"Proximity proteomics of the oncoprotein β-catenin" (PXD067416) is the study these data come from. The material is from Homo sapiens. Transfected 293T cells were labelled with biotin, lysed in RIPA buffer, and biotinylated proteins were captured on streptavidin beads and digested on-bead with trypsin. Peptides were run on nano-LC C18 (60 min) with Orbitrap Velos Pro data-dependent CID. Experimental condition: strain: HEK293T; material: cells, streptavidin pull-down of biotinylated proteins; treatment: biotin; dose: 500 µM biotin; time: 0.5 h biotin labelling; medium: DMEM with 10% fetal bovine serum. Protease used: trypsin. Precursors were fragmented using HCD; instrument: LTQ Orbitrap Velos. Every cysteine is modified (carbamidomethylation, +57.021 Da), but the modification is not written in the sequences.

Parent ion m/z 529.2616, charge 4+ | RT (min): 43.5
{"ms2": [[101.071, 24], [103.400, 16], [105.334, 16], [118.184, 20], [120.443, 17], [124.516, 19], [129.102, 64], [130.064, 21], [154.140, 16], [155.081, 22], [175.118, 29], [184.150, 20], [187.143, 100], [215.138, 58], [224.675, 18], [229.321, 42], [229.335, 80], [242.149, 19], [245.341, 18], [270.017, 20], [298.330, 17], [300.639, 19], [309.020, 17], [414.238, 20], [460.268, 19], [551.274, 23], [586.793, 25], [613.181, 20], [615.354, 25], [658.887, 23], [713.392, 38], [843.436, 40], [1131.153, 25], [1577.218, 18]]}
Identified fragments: 175.118 -> y1, 551.274 -> y10²⁺, 586.793 -> y11²⁺, 414.238 -> b4
Peptide candidates: {"KVADEGSGPTAGDMAGLERPR": "60%"}